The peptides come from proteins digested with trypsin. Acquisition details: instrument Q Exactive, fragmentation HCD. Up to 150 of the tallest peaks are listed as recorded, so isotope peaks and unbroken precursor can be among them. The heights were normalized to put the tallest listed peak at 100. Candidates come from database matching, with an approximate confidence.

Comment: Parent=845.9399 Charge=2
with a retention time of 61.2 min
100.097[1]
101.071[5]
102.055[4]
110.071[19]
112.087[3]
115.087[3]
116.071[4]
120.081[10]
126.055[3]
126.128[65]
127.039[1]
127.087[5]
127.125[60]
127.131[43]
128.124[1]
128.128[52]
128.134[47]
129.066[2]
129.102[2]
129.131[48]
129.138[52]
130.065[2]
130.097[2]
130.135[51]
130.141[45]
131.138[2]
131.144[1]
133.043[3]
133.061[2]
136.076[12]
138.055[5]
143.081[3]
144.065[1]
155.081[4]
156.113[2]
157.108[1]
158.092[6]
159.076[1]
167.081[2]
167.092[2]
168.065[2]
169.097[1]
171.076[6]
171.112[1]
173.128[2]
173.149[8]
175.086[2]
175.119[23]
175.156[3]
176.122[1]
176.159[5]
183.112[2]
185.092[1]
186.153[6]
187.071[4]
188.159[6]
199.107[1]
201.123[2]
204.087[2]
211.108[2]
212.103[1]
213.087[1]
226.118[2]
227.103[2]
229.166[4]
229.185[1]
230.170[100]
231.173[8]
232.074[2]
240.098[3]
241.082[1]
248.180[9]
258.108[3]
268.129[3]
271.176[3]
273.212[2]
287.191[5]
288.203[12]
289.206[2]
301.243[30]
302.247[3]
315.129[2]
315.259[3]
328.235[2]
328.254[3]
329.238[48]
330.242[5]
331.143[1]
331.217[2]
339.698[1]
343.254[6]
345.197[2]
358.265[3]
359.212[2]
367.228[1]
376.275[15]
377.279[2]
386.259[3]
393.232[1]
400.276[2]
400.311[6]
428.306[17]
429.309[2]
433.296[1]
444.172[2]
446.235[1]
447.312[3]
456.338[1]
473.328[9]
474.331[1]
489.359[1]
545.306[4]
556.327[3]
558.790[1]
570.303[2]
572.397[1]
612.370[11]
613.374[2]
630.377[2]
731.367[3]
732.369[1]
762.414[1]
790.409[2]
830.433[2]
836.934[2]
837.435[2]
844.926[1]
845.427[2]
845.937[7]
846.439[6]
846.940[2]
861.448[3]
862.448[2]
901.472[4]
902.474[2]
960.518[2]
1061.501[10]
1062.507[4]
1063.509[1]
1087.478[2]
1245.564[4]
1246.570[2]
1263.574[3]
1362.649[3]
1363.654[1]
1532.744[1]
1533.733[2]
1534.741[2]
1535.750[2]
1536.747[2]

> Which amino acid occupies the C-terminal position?
Arginine (R)

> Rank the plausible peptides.
#1 (+229.16)-VVW(+15.99)C(+57.02)AVGEQELR (90%)

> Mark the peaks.
y1 +R = 175.119 | y2 +L = 288.203 | y4 +QE = 545.306 | y6 +GE = 731.367 | y7 +V = 830.433 | y8 +A = 901.472 | y9 +C(+57.02) = 1061.501 | y10 +W(+15.99) = 1263.574 | y11 +V = 1362.649 | b1 +(+229.16)-V = 329.238 | b2 +V = 428.306 | b3 +W(+15.99) = 630.377 | b4 +C(+57.02) = 790.409 | b5 +A = 861.448 | b6 +V = 960.518 | y1-18 = 157.108 | y1-17 = 158.092 | y2-17 = 271.176 | y10-18 = 1245.564 | b3-18 = 612.370 | a1 = 301.243 | a2 = 400.311 | a4 = 762.414 | prec-18^2 = 836.934 | prec^2 = 845.937 | int. GEQ = 315.129 | int. C(+57.02)AV = 331.143 | int. GEQE = 444.172 | immonium Q = 101.071 | immonium E = 102.055 | immonium R-17 = 112.087 | immonium C(cam) = 133.043 | whole tag = 230.170 | reporter ion = 126.128 | reporter ion = 127.125 | reporter ion = 127.131 | reporter ion = 128.124 | reporter ion = 128.128 | reporter ion = 128.134 | reporter ion = 129.131 | reporter ion = 129.138 | reporter ion = 130.135 | reporter ion = 130.141 | reporter ion = 131.138 | reporter ion = 131.144 | y1 isotope = 176.122 | whole tag isotope = 231.173 | y2 isotope = 289.206 | a1 isotope = 302.247 | b1 isotope = 330.242 | b2 isotope = 429.309 | b3-18 isotope = 613.374 | y6 isotope = 732.369 | prec-18^2 isotope = 837.435 | prec^2 isotope = 846.439 | prec^2 2nd isotope = 846.940 | b5 isotope = 862.448 | y8 isotope = 902.474 | y9 isotope = 1062.507 | y9 2nd isotope = 1063.509 | y10-18 isotope = 1246.570 | y11 isotope = 1363.654

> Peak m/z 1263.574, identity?
That peak, m/z 1263.574, is y10: the last 10 residues (WCAVGEQELR), charge 1+.

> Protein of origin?
Lactotransferrin (LTF, P02788), residues 364 to 375.